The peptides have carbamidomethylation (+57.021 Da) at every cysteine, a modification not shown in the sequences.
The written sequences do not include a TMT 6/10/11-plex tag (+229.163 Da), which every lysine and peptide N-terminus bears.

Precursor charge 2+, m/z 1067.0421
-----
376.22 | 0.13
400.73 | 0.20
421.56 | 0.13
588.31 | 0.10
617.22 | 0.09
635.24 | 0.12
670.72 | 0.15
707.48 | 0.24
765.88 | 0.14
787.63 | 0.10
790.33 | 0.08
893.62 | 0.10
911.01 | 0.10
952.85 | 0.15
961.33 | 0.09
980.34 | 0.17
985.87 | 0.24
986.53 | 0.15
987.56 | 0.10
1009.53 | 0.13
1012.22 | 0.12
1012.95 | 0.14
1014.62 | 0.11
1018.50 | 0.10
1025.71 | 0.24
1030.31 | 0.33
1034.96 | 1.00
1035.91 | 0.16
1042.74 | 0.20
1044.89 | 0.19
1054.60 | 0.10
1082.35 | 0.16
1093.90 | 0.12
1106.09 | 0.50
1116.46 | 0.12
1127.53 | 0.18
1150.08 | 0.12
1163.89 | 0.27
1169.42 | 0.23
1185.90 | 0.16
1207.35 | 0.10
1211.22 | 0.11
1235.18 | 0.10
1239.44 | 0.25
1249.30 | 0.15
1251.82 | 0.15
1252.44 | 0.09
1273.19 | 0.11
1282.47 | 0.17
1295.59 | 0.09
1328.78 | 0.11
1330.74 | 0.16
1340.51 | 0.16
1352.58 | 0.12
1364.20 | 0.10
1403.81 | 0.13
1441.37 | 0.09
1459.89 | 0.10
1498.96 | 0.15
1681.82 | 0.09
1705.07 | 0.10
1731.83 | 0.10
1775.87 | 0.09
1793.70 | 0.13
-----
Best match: SLSLCNM(ox)FLDEMAK (likely); else SLSLCNMFLDEM(ox)AK (unlikely)
The peaks do not settle the modification site.
Taxon: Homo sapiens
Assignments under the best match:
-----
376.22 | 0.13 (y1)
400.73 | 0.20 (none)
421.56 | 0.13 (none)
588.31 | 0.10 (none)
617.22 | 0.09 (none)
635.24 | 0.12 (none)
670.72 | 0.15 (none)
707.48 | 0.24 (y4)
765.88 | 0.14 (none)
787.63 | 0.10 (none)
790.33 | 0.08 (b5)
893.62 | 0.10 (none)
911.01 | 0.10 (none)
952.85 | 0.15 (none)
961.33 | 0.09 (none)
980.34 | 0.17 (none)
985.87 | 0.24 (none)
986.53 | 0.15 (none)
987.56 | 0.10 (none)
1009.53 | 0.13 (none)
1012.22 | 0.12 (none)
1012.95 | 0.14 (none)
1014.62 | 0.11 (none)
1018.50 | 0.10 (none)
1025.71 | 0.24 (none)
1030.31 | 0.33 (none)
1034.96 | 1.00 (none)
1035.91 | 0.16 (none)
1042.74 | 0.20 (none)
1044.89 | 0.19 (none)
1054.60 | 0.10 (none)
1082.35 | 0.16 (y7)
1093.90 | 0.12 (none)
1106.09 | 0.50 (none)
1116.46 | 0.12 (none)
1127.53 | 0.18 (none)
1150.08 | 0.12 (none)
1163.89 | 0.27 (none)
1169.42 | 0.23 (none)
1185.90 | 0.16 (none)
1207.35 | 0.10 (none)
1211.22 | 0.11 (none)
1235.18 | 0.10 (none)
1239.44 | 0.25 (none)
1249.30 | 0.15 (none)
1251.82 | 0.15 (none)
1252.44 | 0.09 (none)
1273.19 | 0.11 (none)
1282.47 | 0.17 (none)
1295.59 | 0.09 (none)
1328.78 | 0.11 (none)
1330.74 | 0.16 (none)
1340.51 | 0.16 (none)
1352.58 | 0.12 (none)
1364.20 | 0.10 (none)
1403.81 | 0.13 (none)
1441.37 | 0.09 (none)
1459.89 | 0.10 (none)
1498.96 | 0.15 (none)
1681.82 | 0.09 (none)
1705.07 | 0.10 (none)
1731.83 | 0.10 (none)
1775.87 | 0.09 (none)
1793.70 | 0.13 (none)
-----

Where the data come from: The analysed material came from Homo sapiens. Proteins were digested with trypsin. Spectra were recorded on Orbitrap Fusion using CID fragmentation. Fragments were measured at unit resolution, so match them within 0.5 m/z.